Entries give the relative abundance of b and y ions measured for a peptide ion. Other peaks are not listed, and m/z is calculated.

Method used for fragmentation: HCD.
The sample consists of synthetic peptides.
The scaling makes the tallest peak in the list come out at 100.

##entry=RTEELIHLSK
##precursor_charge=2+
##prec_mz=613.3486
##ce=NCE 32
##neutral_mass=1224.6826
147.113(37) <y1>
234.145(40) <y2>
347.229(25) <y3>
440.238(100) <b7++>
484.288(16) <y4>
496.780(22) <b8++>
516.241(7) <b4>
540.296(41) <b9++>
629.325(15) <b5>
742.409(91) <b6>
879.468(39) <b7>
992.552(12) <b8>
1069.589(5) <y9>

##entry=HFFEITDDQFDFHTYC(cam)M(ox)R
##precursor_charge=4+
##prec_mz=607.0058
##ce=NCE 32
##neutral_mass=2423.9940
175.119(17) <y1>
281.126(3) <b4++>
285.135(43) <b2>
388.192(14) <b6++>
432.203(15) <b3>
442.181(8) <y6++>
482.185(7) <y3>
515.715(15) <y7++>
561.246(100) <b4>
573.229(12) <y8++>
645.248(10) <y4>
646.763(33) <y9++>
674.330(48) <b5>
710.792(11) <y10++>
746.296(24) <y5>
768.306(16) <y11++>
775.377(4) <b6>
825.819(24) <y12++>
876.343(15) <y13++>
883.355(9) <y6>

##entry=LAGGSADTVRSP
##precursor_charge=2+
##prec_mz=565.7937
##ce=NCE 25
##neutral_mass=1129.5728
116.071(6) <y1>
185.128(43) <b2>
203.103(11) <y2>
242.150(8) <b3>
299.171(6) <b4>
359.204(15) <y3>
386.203(5) <b5>
416.712(2) <y8++>
445.222(3) <y9++>
457.241(5) <b6>
458.272(10) <y4>
473.733(18) <y10++>
508.262(6) <b11++>
509.252(16) <y11++>
559.320(14) <y5>
572.267(4) <b7>
673.315(3) <b8>
674.347(34) <y6>
745.384(27) <y7>
832.416(19) <y8>
889.437(14) <y9>
928.485(10) <b10>
946.459(100) <y10>
1015.517(4) <b11>
1017.496(24) <y11>

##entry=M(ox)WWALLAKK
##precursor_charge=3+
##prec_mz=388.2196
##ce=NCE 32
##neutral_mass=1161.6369
147.113(50) <y1>
230.168(19) <y4++>
275.208(59) <y2>
286.710(3) <y5++>
322.229(3) <y6++>
334.122(48) <b2>
346.245(100) <y3>
415.268(3) <y7++>
459.329(99) <y4>
520.201(45) <b3>
572.413(21) <y5>
591.238(21) <b4>
643.450(18) <y6>
829.529(5) <y7>

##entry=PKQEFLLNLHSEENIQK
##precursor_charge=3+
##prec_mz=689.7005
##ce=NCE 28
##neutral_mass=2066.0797
147.113(32) <y1>
226.155(96) <b2>
275.171(19) <y2>
354.214(29) <b3>
388.255(7) <y3>
483.256(16) <b4>
485.771(3) <b8++>
492.741(28) <y8++>
502.298(5) <y4>
542.313(2) <b9++>
549.283(10) <y9++>
606.304(16) <y10++>
610.843(16) <b10++>
630.325(9) <b5>
631.341(12) <y5>
654.359(7) <b11++>
662.846(18) <y11++>
719.388(26) <y12++>
743.409(10) <b6>
760.384(11) <y6>
783.402(10) <b13++>
792.923(35) <y13++>
840.423(56) <b14++>
847.416(60) <y7>
856.493(10) <b7>
857.444(51) <y14++>
896.965(31) <b15++>
921.473(100) <y15++>
960.994(25) <b16++>
970.536(17) <b8>
984.474(39) <y8>
985.521(24) <y16++>
1083.620(15) <b9>
1097.559(8) <y9>
1211.601(16) <y10>
1324.686(9) <y11>

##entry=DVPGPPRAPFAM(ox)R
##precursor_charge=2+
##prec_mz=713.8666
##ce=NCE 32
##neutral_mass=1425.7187
175.119(14) <y1>
215.103(2) <b2>
312.155(1) <b3>
517.775(3) <b10++>
529.782(3) <y9++>
558.293(1) <y10++>
606.819(23) <y11++>
637.313(2) <y5>
656.353(100) <y12++>
708.350(2) <y6>
719.383(2) <b7>
790.421(1) <b8>
1034.542(5) <b10>
1105.579(2) <b11>
1252.614(3) <b12>

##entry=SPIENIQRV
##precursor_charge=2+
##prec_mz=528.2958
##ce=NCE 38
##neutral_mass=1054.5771
185.092(36) <b2>
274.187(7) <y2>
298.176(8) <b3>
402.246(13) <y3>
427.219(3) <b4>
484.780(6) <y8++>
515.330(13) <y4>
541.262(2) <b5>
629.373(42) <y5>
758.416(100) <y6>
871.500(59) <y7>
968.552(4) <y8>

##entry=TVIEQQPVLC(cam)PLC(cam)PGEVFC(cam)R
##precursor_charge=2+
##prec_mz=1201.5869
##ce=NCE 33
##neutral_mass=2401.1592
175.119(7) <y1>
201.123(40) <b2>
314.207(24) <b3>
335.150(8) <y2>
443.250(27) <b4>
482.218(23) <y3>
571.309(19) <b5>
581.286(21) <y4>
617.789(4) <y10++>
697.804(3) <y11++>
699.367(31) <b6>
710.329(4) <y5>
767.350(3) <y6>
796.420(4) <b7>
852.407(8) <y14++>
864.403(100) <y7>
895.488(5) <b8>
1008.572(4) <b9>
1024.434(30) <y8>
1137.518(5) <y9>
1168.603(3) <b10>
1234.571(99) <y10>
1394.601(44) <y11>
1507.685(21) <y12>
1606.754(3) <y13>
1703.807(41) <y14>

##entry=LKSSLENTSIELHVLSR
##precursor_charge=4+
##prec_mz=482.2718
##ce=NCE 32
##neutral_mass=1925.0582
175.119(34) <y1>
242.186(21) <b2>
262.151(19) <y2>
306.185(45) <y5++>
362.727(50) <y6++>
375.235(39) <y3>
416.250(18) <b4>
427.248(57) <y7++>
437.237(13) <b8++>
474.303(59) <y4>
483.790(80) <y8++>
527.306(100) <y9++>
529.334(22) <b5>
577.830(44) <y10++>
611.362(74) <y5>
634.852(20) <y11++>
658.377(24) <b6>
724.446(45) <y6>
772.420(13) <b7>
853.489(52) <y7>
1053.605(8) <y9>

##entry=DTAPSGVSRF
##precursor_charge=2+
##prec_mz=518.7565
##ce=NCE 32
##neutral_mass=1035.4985
166.086(4) <y1>
217.082(11) <b2>
288.119(2) <b3>
322.187(1) <y2>
375.201(78) <y7++>
409.219(7) <y3>
410.719(7) <y8++>
508.288(3) <y4>
565.309(22) <y5>
652.341(47) <y6>
749.394(100) <y7>
820.431(16) <y8>
871.427(1) <b9>